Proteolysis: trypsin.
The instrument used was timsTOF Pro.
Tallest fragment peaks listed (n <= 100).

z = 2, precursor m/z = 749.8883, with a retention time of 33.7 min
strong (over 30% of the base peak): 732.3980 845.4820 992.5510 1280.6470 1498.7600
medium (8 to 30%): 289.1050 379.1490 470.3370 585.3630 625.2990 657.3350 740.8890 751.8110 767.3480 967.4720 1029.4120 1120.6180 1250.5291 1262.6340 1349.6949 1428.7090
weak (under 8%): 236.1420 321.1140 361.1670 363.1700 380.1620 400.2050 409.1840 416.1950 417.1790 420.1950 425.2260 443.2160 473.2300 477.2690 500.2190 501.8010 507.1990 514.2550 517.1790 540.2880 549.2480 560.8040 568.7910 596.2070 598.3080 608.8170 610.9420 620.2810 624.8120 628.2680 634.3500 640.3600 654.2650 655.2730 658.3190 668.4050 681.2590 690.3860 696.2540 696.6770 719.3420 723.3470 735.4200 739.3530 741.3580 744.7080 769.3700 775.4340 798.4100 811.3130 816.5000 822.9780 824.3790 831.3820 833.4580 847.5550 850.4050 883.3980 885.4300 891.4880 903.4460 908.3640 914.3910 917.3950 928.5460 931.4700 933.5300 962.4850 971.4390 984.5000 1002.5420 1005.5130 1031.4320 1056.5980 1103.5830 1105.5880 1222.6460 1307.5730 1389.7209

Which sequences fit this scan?
1. AFC[Carbamidomethyl]QFIM[Oxidation]DPIIK	0.90

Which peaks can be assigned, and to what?
* 470.3370 = y(4)
* 585.3630 = y(5)
* 732.3980 = y(6)
* 845.4820 = y(7)
* 992.5510 = y(8)
* 1120.6180 = y(9)
* 560.8040 = y(9)^2
* 1280.6470 = y(10)
* 379.1490 = b(3)
* 507.1990 = b(4)
* 654.2650 = b(5)
* 767.3480 = b(6)
* 914.3910 = b(7)
* 1029.4120 = b(8)
* 928.5460 = y(8)-CH4SO
* 1103.5830 = y(9)-NH3
* 1262.6340 = y(10)-H2O
* 741.3580 = p-NH3^2
* 549.2480 = internal C[Carbamidomethyl]QFI

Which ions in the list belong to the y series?
y4, y5, y6, y7, y8, y9 and y10.

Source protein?
Translation elongation factor aEF-2 (L914_06126, W2JA82), residues 286 to 297; it is shared, with other genes numbering 2.